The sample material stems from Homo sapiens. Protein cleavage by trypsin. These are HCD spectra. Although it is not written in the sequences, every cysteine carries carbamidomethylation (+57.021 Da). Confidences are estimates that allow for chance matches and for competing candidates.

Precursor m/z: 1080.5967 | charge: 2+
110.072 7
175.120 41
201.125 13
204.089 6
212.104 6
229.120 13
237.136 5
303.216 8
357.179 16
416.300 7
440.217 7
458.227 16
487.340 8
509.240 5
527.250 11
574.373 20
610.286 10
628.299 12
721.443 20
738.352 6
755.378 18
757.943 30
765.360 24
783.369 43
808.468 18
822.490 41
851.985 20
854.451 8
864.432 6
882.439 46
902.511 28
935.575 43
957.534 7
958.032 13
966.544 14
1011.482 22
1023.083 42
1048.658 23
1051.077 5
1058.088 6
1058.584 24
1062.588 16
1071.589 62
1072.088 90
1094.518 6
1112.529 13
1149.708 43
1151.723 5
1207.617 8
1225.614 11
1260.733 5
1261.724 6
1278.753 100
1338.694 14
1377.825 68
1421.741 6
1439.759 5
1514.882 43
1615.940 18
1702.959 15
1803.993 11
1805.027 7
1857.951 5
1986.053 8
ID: DLQTSTHVETLLTFSALKR (confidence 99%)
Modified residues: none | Formula: C95H158N26O31 | Calculated monoisotopic mass: 2159.1586 Da | Intensity explained: 92% | Bonds covered: 18 of 18 | Protein's organism: Homo sapiens | Observed mass: 2159.179 Da | Order not shown by the fragments: none
What each peak is: imm H = 110.072 | y1 = 175.120 | a2 = 201.125 | b2 = 229.120 | internal-HV = 237.136 | y2 = 303.216 | b3 = 357.179 | y3 = 416.300 | b4-H2O = 440.217 | b4 = 458.227 | y4 = 487.340 | b5-H2O = 527.250 | y5 = 574.373 | b6-H2O = 628.299 | y6 = 721.443 | a7 = 755.378 | y13^2 = 757.943 | b7-H2O = 765.360 | b7 = 783.369 | y14^2 = 808.468 | y7 = 822.490 | y15^2 = 851.985 | b8-H2O = 864.432 | b8 = 882.439 | y16^2 = 902.511 | y8 = 935.575 | y17-H2O^2 = 957.534 | y17-NH3^2 = 958.032 | y17^2 = 966.544 | b9 = 1011.482 | y18^2 = 1023.083 | y9 = 1048.658 | precursor-H2O^2 = 1071.589 | precursor-NH3^2 = 1072.088 | b10-H2O = 1094.518 | b10 = 1112.529 | y10 = 1149.708 | b11-H2O = 1207.617 | b11 = 1225.614 | y11-H2O = 1260.733 | y11-NH3 = 1261.724 | y11 = 1278.753 | b12 = 1338.694 | y12 = 1377.825 | b13-H2O = 1421.741 | b13 = 1439.759 | y13 = 1514.882 | y14 = 1615.940 | y15 = 1702.959 | y16 = 1803.993 | b18 = 1986.053